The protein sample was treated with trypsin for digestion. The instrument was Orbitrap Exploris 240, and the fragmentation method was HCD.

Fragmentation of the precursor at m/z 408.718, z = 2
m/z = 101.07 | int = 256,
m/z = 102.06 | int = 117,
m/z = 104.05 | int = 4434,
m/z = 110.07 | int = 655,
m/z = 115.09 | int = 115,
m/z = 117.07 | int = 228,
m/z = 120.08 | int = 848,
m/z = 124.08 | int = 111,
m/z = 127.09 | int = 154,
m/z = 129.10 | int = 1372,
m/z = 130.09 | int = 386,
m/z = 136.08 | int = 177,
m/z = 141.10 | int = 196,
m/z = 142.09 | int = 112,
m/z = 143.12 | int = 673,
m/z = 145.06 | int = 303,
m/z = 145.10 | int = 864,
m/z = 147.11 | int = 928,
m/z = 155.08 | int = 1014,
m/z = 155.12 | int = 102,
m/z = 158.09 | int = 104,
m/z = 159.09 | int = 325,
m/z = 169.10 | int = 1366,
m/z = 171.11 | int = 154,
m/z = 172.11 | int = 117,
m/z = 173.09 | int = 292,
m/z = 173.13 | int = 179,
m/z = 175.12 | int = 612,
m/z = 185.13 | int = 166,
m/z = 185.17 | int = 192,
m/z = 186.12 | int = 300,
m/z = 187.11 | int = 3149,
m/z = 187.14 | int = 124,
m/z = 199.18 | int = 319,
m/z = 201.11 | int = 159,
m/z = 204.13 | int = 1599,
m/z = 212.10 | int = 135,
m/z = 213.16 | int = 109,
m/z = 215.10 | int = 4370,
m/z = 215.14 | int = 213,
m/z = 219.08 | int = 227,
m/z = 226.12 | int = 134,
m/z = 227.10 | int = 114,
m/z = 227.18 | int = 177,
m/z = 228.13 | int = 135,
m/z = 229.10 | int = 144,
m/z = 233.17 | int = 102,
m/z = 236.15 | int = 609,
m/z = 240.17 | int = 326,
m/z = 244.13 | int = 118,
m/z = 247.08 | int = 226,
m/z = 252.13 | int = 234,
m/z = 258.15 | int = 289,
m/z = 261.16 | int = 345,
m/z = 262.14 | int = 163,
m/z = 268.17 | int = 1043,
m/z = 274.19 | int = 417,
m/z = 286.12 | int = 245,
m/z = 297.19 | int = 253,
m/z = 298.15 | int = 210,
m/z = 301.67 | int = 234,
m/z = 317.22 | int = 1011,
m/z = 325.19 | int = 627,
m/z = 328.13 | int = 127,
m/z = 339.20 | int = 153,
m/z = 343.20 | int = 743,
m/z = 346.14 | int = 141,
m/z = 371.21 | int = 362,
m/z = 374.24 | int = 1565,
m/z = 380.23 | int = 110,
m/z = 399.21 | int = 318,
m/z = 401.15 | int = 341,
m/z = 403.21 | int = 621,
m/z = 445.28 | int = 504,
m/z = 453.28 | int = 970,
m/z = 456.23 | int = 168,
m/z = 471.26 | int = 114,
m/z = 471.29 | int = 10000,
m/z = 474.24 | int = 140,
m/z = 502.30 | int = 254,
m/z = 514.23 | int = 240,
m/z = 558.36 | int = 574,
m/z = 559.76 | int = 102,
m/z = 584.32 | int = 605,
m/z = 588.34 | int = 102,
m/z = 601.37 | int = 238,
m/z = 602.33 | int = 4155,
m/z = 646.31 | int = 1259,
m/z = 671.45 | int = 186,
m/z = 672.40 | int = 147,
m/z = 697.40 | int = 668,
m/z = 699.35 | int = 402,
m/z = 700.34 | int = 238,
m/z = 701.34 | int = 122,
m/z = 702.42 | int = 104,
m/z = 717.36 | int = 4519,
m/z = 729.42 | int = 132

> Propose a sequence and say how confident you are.
VDMPGLGK
ID confidence: near certain, 99%
Also possible: none

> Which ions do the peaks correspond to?
104.05: immonium M; 127.09: int PG-CO; 129.10: y(1)-H2O; 130.09: y(1)-NH3; 143.12: int GL-CO; 147.11: y(1); 155.08: int PG; 171.11: int GL; 186.12: y(2)-H2O; 187.11: a(2); 201.11: int MP-CO; 204.13: y(2); 215.10: b(2); 219.08: int DM-CO; 228.13: int GLG; 229.10: int MP; 236.15: y(5)²⁺; 247.08: int DM; 268.17: int PGL; 286.12: int MPG; 301.67: y(6)²⁺; 317.22: y(3); 325.19: int PGLG; 328.13: b(3)-H2O; 346.14: b(3); 374.24: y(4); 399.21: int MPGL; 401.15: int DMPG; 471.29: y(5); 602.33: y(6); 699.35: y(7)-H2O; 717.36: y(7)

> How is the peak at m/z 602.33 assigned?
mz=602.33; ion=y(6); description=the last 6 residues (MPGLGK), charge 1+

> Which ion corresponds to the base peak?
At m/z 471.29 the ion is y(5), which denotes the last 5 residues (PGLGK), charge 1+.

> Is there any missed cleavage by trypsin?
Missed cleavages: none.